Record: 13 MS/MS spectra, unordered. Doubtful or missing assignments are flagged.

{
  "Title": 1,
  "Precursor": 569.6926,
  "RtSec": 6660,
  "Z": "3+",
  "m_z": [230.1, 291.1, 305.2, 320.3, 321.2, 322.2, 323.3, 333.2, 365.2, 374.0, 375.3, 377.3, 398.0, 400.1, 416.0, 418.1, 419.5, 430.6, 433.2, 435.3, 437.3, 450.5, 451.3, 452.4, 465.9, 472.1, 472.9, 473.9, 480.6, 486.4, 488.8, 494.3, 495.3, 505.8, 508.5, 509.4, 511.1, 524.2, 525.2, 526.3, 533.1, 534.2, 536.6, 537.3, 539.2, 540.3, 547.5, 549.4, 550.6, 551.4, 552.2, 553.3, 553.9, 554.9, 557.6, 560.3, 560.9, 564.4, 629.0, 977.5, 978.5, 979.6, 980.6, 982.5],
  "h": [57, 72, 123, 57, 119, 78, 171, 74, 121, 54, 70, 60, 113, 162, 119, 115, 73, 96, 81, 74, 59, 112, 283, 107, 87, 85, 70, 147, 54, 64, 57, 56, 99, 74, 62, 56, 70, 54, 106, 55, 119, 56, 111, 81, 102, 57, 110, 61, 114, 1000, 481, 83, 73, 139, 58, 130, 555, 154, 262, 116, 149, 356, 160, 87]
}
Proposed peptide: unknown

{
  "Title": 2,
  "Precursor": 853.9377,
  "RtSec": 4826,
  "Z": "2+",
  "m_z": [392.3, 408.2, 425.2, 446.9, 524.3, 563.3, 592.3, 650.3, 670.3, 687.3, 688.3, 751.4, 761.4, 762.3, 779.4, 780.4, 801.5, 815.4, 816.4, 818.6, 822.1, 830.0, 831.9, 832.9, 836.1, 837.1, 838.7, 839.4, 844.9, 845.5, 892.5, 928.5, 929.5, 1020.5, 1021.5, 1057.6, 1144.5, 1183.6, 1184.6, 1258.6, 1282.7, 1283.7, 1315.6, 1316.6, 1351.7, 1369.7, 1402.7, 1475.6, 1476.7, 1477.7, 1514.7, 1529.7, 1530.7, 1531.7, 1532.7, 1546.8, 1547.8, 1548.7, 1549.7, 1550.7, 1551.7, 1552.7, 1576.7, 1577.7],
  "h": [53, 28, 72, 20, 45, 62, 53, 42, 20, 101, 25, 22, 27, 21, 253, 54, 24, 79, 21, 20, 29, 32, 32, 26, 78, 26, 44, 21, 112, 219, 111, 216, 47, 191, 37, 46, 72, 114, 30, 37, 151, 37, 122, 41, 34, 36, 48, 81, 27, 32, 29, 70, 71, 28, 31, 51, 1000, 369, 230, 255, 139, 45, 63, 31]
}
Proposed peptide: no confident match

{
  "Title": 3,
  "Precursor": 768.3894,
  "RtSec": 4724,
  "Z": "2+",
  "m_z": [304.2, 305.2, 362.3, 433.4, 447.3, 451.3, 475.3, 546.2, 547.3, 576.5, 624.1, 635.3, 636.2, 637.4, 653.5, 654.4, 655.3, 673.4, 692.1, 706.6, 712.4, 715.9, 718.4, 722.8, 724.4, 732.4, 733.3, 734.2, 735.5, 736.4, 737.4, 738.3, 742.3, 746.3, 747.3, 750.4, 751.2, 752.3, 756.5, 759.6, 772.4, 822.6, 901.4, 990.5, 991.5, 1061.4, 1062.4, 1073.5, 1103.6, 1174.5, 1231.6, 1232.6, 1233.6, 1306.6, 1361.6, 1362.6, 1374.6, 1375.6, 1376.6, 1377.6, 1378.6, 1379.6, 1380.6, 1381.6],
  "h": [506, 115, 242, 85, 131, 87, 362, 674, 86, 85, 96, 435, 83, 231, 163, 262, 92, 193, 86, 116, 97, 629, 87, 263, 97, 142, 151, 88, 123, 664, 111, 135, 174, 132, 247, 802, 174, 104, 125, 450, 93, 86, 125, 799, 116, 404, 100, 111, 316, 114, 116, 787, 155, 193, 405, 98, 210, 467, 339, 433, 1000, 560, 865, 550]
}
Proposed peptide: [+304.2071]-GIC[+57.0215]EPELEER
Assignment confidence: 0.95
Calculated monoisotopic mass: 1534.7622 Da | Bond coverage: 8 of 9 | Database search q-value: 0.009 | Source protein: NEDD4-binding protein 1 (N4BP1, O75113) | Position in protein: 71-80 | Order not shown by the fragments: P5-E6
Fragment ions:
304.2 y2+
362.3 b1+
447.3 a2+
451.3 y7++
475.3 b2+
546.2 y4+
547.3 y4+ M+1
635.3 b3+
636.2 b3+ M+1
746.3 b4-H2O+
759.6 p-H2O++
772.4 y6+
901.4 y7+
990.5 b6+
991.5 b6+ M+1
1061.4 y8+
1062.4 y8+ M+1
1103.6 b7+
1174.5 y9+
1232.6 b8+
1233.6 b8+ M+1
1361.6 b9+
1362.6 b9+ M+1

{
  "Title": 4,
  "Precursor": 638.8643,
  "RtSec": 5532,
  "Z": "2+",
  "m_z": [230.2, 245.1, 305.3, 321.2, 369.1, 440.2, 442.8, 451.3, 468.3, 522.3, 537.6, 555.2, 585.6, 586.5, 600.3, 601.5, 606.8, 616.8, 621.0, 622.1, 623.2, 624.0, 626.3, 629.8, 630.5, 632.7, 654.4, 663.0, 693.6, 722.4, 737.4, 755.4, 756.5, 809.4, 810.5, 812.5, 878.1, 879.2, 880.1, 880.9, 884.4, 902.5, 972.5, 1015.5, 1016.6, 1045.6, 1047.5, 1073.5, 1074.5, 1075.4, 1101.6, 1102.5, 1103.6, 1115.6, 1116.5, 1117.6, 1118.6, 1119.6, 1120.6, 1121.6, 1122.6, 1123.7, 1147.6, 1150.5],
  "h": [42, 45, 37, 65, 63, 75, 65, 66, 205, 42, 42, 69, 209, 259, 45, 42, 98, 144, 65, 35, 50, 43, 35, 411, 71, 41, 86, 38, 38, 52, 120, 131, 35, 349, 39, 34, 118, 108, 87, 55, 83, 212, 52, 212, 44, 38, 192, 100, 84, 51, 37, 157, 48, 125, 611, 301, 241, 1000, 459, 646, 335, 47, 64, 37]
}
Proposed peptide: no peptide assigned

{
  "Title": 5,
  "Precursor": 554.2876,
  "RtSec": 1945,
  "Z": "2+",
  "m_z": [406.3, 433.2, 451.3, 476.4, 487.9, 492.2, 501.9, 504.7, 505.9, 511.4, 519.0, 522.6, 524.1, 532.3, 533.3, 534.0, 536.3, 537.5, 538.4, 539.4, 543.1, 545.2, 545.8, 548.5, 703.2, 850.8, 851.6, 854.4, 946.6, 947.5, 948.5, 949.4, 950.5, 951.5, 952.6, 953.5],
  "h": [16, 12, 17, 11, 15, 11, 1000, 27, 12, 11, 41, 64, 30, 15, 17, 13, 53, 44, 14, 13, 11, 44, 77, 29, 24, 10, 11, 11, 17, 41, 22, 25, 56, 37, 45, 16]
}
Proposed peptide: unassigned

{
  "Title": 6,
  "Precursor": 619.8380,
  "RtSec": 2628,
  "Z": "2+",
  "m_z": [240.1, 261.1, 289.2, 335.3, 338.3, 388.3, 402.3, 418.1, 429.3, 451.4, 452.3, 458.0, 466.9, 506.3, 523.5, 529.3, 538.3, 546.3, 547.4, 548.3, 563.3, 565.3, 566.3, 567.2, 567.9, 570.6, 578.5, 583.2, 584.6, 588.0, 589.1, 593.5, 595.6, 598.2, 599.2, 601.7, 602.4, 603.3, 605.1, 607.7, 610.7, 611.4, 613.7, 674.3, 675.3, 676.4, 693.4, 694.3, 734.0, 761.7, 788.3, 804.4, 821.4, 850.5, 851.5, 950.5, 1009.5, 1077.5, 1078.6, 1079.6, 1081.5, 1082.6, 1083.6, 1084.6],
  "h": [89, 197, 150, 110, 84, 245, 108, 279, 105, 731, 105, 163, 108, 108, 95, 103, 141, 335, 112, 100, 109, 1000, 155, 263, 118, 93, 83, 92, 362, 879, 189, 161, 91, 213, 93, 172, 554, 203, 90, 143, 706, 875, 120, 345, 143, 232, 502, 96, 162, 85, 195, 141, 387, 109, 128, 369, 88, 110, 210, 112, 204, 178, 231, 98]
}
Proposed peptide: no reliable match

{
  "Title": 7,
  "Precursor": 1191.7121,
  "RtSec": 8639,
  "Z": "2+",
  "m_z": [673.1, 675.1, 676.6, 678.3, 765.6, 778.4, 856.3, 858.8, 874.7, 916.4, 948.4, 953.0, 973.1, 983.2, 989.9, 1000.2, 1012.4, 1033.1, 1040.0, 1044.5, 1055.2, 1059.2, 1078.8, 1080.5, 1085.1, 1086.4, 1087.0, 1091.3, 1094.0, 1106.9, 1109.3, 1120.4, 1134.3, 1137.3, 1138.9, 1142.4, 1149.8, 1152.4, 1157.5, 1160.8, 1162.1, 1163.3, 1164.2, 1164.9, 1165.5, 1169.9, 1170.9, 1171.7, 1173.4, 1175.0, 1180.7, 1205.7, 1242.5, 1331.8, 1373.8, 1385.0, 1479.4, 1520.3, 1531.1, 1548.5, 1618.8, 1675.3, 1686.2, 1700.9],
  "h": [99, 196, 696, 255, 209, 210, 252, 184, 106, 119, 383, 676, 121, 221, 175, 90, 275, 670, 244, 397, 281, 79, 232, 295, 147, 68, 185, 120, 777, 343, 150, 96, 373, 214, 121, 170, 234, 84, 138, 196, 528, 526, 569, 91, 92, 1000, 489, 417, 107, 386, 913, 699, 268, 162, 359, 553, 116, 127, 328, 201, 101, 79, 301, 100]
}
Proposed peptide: no reliable match

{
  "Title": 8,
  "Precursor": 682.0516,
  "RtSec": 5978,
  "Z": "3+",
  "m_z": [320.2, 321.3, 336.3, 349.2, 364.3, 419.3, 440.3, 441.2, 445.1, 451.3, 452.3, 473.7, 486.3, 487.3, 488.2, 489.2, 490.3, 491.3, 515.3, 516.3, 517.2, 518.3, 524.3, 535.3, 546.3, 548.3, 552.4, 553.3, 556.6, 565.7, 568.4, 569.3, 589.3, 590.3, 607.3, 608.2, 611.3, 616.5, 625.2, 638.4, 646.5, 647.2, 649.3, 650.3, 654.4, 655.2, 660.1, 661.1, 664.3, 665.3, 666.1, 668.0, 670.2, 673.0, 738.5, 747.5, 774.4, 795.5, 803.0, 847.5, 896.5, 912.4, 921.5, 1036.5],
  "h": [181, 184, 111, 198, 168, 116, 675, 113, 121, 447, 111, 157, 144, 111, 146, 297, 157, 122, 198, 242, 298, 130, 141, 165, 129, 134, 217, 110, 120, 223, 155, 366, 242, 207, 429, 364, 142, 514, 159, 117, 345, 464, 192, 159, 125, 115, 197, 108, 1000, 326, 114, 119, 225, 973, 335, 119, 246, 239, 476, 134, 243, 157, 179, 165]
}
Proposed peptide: [+304.2071]-IHYLDTTTLIEPAPR
Assignment confidence: 0.80
Fragment ions:
440.3 y4+
441.2 y4+ M+1
524.3 b6++
569.3 y5+
607.3 y11++
616.5 b8-H2O++
664.3 y12++
673.0 b9-H2O++
738.5 b10++
795.5 y7+
803.0 b11++
896.5 y8+

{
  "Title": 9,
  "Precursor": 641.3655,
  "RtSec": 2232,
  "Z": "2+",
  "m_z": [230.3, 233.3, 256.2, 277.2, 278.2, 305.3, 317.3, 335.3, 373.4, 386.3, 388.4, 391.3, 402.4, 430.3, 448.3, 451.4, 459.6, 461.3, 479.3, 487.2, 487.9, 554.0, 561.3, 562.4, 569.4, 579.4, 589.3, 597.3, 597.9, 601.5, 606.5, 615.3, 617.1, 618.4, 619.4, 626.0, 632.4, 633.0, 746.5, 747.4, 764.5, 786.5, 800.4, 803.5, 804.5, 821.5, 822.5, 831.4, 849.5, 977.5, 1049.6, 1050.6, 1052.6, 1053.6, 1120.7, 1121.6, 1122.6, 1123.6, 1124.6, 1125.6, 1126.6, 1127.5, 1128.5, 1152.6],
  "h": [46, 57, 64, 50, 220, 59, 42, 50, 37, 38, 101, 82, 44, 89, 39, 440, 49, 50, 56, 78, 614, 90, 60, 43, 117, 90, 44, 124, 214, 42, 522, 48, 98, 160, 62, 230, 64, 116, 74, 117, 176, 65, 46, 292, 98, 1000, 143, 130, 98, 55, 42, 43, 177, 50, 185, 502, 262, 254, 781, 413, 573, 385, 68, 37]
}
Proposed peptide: no peptide assigned

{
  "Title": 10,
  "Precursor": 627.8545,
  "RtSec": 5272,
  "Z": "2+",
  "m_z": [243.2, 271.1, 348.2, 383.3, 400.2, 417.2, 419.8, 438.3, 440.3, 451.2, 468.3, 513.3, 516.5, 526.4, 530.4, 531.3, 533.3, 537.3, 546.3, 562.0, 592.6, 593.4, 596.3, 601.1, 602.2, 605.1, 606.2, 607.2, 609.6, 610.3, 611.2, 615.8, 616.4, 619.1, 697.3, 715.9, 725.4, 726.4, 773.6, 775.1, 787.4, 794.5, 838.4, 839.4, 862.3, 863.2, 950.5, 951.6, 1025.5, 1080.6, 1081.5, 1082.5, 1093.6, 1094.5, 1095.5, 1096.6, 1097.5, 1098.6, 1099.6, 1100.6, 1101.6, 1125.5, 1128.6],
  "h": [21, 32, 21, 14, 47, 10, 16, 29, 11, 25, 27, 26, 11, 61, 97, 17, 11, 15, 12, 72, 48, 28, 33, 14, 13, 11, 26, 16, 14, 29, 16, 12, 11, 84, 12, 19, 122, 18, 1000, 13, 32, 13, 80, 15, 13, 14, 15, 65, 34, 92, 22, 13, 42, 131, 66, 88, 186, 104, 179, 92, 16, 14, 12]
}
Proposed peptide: [+304.2071]-YQELLER
Assignment confidence: 0.85
Calculated monoisotopic mass: 1253.6940 Da | Bond coverage: 6 of 6 | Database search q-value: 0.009 | Source protein: Polyadenylate-binding protein-interacting protein 1 (PAIP1, Q9H074) | Position in protein: 423-429 | Order not shown by the fragments: none
Fragment ions:
400.2 y3-NH3+
468.3 b1+
513.3 y4-NH3+
530.4 y4+
531.3 y4+ M+1
596.3 b2+
619.1 p-H2O++
725.4 b3+
726.4 b3+ M+1
787.4 y6+
838.4 b4+
839.4 b4+ M+1
951.6 b5+
1080.6 b6+
1081.5 b6+ M+1

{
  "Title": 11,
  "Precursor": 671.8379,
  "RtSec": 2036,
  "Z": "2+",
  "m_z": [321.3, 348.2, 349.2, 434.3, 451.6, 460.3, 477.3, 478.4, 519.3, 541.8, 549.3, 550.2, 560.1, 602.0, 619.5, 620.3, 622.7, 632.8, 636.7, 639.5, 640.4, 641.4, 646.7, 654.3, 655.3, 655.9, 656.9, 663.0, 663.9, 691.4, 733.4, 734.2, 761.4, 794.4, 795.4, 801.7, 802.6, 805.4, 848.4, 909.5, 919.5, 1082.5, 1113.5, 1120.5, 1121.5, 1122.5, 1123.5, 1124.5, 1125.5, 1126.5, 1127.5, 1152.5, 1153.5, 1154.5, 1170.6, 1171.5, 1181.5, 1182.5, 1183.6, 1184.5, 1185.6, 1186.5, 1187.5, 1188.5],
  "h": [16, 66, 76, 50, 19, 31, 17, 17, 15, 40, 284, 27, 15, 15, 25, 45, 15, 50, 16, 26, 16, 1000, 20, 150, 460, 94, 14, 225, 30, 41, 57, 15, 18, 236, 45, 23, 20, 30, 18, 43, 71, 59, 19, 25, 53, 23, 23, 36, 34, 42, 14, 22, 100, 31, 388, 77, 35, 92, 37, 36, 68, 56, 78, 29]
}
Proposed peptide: no peptide assigned

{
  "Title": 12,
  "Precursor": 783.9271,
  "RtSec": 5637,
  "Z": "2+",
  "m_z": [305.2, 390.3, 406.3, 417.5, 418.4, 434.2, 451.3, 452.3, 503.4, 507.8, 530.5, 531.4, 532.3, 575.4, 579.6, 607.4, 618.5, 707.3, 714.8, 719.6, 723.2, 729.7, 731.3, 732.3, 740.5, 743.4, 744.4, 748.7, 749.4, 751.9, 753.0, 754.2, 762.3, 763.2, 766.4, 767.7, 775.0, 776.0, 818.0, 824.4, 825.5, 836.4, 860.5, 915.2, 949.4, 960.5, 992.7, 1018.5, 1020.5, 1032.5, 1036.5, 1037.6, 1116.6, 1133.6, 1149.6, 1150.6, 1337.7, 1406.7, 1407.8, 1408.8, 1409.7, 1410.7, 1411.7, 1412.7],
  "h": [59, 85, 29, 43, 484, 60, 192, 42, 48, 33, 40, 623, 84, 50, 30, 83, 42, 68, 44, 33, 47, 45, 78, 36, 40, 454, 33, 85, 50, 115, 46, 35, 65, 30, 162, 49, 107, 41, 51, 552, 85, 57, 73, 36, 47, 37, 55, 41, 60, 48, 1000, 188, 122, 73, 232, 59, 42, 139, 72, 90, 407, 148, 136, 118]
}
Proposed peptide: [+304.2071]-EIALETAMTQR
Assignment confidence: 0.55
Fragment ions:
406.3 a1+
434.2 b1+
618.5 b3+
707.3 y6+
731.3 b4+
732.3 b4+ M+1
775.0 p-H2O++
836.4 y7+
860.5 b5+
949.4 y8+
1020.5 y9+
1032.5 b7+
1116.6 y10-NH3+
1133.6 y10+

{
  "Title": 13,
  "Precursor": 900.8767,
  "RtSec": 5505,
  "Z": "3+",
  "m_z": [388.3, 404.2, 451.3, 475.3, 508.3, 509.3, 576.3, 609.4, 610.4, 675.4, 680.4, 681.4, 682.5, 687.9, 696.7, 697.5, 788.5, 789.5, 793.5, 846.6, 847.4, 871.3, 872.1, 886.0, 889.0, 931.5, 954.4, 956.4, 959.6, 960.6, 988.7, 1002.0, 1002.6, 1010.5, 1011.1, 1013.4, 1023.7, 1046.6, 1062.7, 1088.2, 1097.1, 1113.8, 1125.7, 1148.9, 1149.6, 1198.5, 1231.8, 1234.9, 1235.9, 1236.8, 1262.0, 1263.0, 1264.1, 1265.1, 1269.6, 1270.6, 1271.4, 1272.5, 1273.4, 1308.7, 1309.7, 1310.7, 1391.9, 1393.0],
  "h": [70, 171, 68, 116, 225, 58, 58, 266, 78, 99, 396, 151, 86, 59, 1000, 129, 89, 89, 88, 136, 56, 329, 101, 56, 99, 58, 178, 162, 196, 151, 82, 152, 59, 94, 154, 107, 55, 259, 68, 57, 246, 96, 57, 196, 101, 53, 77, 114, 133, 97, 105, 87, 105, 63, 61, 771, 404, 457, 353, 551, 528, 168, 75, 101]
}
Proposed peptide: unknown

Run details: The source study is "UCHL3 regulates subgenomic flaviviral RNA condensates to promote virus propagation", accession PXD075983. Source organism: Homo sapiens. Recorded for this sample: strain: HEK293; material: streptavidin pulldown of cell lysate; extract: biotinylated proteins (BASU proximity labelling, streptavidin enrichment); mixed conditions: ZIKV sfRNA-BoxB or control RNA motif, Zika virus or mock infection. Proteins were cut into peptides with trypsin. The instrument was Q Exactive HF, and the fragmentation method was CID. Fragment masses are of low resolution, good to about 0.5 m/z.